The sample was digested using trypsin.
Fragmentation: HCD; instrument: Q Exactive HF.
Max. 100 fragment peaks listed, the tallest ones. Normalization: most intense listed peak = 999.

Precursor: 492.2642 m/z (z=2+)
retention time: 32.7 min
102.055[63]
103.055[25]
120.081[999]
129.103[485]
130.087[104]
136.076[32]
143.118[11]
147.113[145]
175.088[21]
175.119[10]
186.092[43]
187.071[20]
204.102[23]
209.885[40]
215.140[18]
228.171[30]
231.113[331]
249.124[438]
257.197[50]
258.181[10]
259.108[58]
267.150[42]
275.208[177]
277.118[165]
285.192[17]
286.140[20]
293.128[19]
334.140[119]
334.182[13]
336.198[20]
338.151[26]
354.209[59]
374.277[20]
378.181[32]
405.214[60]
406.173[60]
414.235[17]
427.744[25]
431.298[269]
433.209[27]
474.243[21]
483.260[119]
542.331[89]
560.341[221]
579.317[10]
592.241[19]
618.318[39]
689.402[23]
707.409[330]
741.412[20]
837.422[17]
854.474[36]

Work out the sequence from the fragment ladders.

Since the precursor at m/z 492.2642 has charge 2+, its neutral mass is 982.514 Da.

y series read C-terminus first; origin at water plus a proton (19.018):
y1 147.113: +128.095 = K
y2 275.208: +128.095 = K
y3 374.277: +99.069 = V
y4 431.298: +57.021 = G
y5 560.341: +129.043 = E
y6 707.409: +147.068 = F
y7 854.474: +147.065 = F
From the final y ion to the whole peptide (MH+): 129.05 = E

Stepping through the b ions from the N-terminus, beginning from a proton (1.007):
b2 277.118: +276.111 = a gap (could be E + F, in either order)
b? 837.422: +560.304 = a stretch of undetermined residues
From the last b ion to the whole peptide (MH+, less water): 128.09 = K

Sequence matched: EFFEGVKK (theoretical mass 982.512 Da).

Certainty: 0.99
Matched peaks:
102.055 a1
120.081 imm. F
129.103 y1-H2O
130.087 y1-NH3
147.113 y1
187.071 EG internal
228.171 VK internal
249.124 a2
257.197 y2-H2O
258.181 y2-NH3
259.108 b2-H2O
275.208 y2
277.118 b2
285.192 GVK internal
286.140 EGV internal
334.140 FEG internal
354.209 y6(2+)
374.277 y3
406.173 b3-H2O
414.235 EGVK internal
427.744 y7(2+)
431.298 y4
433.209 FEGV internal
483.260 prec-H2O(2+)
542.331 y5-H2O
560.341 y5
592.241 b5-H2O
689.402 y6-H2O
707.409 y6
837.422 b7
854.474 y7